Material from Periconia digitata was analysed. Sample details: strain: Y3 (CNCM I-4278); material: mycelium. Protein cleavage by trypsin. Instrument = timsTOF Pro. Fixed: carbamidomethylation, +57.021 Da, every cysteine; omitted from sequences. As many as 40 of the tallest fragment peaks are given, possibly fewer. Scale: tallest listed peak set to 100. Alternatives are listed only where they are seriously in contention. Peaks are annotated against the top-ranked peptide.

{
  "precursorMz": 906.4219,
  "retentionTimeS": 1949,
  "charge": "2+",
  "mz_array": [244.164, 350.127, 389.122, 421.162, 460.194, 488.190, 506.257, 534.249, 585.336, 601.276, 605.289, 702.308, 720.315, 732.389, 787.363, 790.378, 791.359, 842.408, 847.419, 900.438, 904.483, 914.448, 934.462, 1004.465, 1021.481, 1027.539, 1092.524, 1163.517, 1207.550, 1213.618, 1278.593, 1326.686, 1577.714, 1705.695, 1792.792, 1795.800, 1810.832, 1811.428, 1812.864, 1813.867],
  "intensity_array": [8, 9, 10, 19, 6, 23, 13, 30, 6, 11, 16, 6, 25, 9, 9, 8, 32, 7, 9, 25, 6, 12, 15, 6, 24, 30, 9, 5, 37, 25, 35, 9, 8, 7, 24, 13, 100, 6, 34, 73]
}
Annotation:
244.164	y2+ +PK
585.336	y5+ +NNL
732.389	y6+ +F
847.419	y7+ +D
934.462	y8+ +S
1021.481	y9+ +S
1092.524	y10+ +A
1207.550	y11+ +D
1278.593	y12+ +A
1577.714	y15+ +DAL
350.127	b3+ +AYD
421.162	b4+ +A
534.249	b5+ +L
605.289	b6+ +A
720.315	b7+ +D
791.359	b8+ +A
1004.465	y9-NH3+
702.308	b7-H2O+
506.257	a5+
Proposed peptide: AYDALADASSDFNNLPK, probability 0.99
Chemical formula: C79H118N20O29 | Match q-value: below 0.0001 | Taxon: Periconia digitata | Precursor neutral mass: 1810.829 Da